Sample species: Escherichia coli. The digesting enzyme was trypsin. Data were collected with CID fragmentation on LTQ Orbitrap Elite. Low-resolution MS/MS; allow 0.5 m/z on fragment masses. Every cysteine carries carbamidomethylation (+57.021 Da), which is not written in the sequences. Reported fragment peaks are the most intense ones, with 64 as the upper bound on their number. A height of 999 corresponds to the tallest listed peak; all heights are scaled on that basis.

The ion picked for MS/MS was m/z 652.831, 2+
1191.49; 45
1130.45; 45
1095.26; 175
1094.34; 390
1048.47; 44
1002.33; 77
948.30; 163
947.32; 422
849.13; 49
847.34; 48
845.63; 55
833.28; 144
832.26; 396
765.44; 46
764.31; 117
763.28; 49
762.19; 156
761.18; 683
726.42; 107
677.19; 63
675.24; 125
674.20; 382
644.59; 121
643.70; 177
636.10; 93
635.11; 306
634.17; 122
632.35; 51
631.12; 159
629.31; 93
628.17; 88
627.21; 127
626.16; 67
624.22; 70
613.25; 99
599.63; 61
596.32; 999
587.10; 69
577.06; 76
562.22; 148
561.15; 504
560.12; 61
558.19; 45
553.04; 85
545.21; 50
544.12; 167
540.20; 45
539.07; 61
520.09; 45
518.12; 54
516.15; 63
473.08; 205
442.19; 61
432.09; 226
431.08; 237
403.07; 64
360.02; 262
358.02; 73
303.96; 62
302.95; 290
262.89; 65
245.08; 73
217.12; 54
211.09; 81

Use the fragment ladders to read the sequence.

The neutral mass is 1303.647 Da for the 2+ precursor at m/z 652.831.

y ladder, read from the C-terminal end, beginning with water plus a proton (19.018):
y2 302.95: +283.93 = possibly F + H, or H + M(+15.99), or K/Q + R
y3 432.09: +129.14 = E
y4 561.15: +129.06 = E
y5 674.20: +113.05 = L/I
y6 761.18: +86.98 = S
y7 832.26: +71.08 = A
y8 947.32: +115.06 = D
y9 1094.34: +147.02 = F
y10 1191.49: +97.15 = P
Final y -> MH+: 113.16 = L/I

b series, reading in from the N-terminus, initial value a proton (1.007):
b2 211.09: +210.08 = possibly L/I + P
b3 358.02: +146.93 = F
b4 473.08: +115.06 = D
b5 544.12: +71.04 = A
b6 631.12: +87.00 = S
b? 1002.33: +371.21 = an unassigned stretch
b? 1130.45: +128.12 = K/Q
From the end of the b ladder to the whole peptide (MH+, less water): 156.19 = R

Matched peptide: LPFDASIEEQR. Calculated mass: 1303.641 Da. The masses do not tell L from I or K from Q, so that choice is not read from the ladders.

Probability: 99%
Assigned peaks: y10^2 (596.32) | y6 (761.18) | y4 (561.15) | y8 (947.32) | y7 (832.26) | y9 (1094.34) | y5 (674.20) | y2 (302.95) | y3 (432.09) | b4 (473.08) | parent-H2O^2 (643.70) | y9 M+1 (1095.26) | b5 (544.12) | y8 M+1 (948.30) | b6 (631.12) | y6 M+1 (762.19) | y4 M+1 (562.22) | y7 M+1 (833.28) | y5 M+1 (675.24) | b6-H2O (613.25) | b2 (211.09) | b9 (1002.33) | b3 (358.02) | a5 (516.15) | b5 M+1 (545.21) | y10 (1191.49) | b10 (1130.45)